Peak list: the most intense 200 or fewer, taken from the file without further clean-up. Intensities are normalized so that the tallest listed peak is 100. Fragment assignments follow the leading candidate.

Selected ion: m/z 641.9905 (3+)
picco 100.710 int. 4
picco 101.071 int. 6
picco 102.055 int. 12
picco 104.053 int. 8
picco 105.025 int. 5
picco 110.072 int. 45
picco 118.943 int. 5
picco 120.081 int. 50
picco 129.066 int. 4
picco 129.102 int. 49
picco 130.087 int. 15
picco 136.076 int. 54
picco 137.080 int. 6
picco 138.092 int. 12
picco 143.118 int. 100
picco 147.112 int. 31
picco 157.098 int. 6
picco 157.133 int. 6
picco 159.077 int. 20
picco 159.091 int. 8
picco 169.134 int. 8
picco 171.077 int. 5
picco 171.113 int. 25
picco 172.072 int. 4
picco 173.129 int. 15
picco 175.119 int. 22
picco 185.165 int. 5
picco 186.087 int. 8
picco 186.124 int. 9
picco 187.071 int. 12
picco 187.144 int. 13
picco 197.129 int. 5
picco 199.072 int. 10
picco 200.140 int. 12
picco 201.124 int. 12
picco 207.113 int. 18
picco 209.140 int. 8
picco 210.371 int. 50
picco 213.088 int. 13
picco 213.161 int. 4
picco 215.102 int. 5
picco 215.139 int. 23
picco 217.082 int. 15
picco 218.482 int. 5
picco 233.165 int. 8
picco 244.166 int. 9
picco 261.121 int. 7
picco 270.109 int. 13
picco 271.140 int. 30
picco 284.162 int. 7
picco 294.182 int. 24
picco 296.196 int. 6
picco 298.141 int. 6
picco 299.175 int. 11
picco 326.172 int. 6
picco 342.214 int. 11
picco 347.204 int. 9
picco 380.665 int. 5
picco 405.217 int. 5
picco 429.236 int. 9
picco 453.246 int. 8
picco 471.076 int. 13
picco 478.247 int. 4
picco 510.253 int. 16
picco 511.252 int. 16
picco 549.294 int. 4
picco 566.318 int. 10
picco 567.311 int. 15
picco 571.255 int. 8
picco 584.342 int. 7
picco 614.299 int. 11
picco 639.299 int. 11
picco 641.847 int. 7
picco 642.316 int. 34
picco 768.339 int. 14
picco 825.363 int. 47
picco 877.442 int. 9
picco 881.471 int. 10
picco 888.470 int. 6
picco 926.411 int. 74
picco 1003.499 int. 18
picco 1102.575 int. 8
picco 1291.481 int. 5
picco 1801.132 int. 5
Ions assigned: immonium E at 102.055; immonium F at 120.081; a2+ at 129.102; y1-NH3+ at 130.087; y1+ at 147.112; b2+ at 157.098; b3+ at 271.140; y2+ at 294.182; y3-H2O+ at 405.217; TLVD internal at 429.236; b5-H2O+ at 453.246; y4+ at 510.253; b6-NH3+ at 567.311; b6+ at 584.342; y5+ at 639.299; y6+ at 768.339; y7+ at 825.363; b9-H2O+ at 881.471; y8+ at 926.411
Leading candidate: VGNVTLVDTVTGEESEFK (99%)
Modifications: none; Calculated monoisotopic mass: 1922.9473 Da; Precursor mass error: +1.2 ppm; Explained intensity: 34%; Backbone bonds with an ion: 10 of 17; From protein: Thioredoxin reductase (trxB, P80880); Position in protein: 214-231; Residues whose order the peaks leave open: V1-G2, V4-L6, V7-V10, S15-E16

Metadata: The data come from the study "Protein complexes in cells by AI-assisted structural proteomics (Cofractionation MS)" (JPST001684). Taxonomy: Bacillus subtilis subsp. subtilis str. 168. The sample: strain: 168. The protease used was trypsin. Tandem mass spectra were obtained on Q Exactive.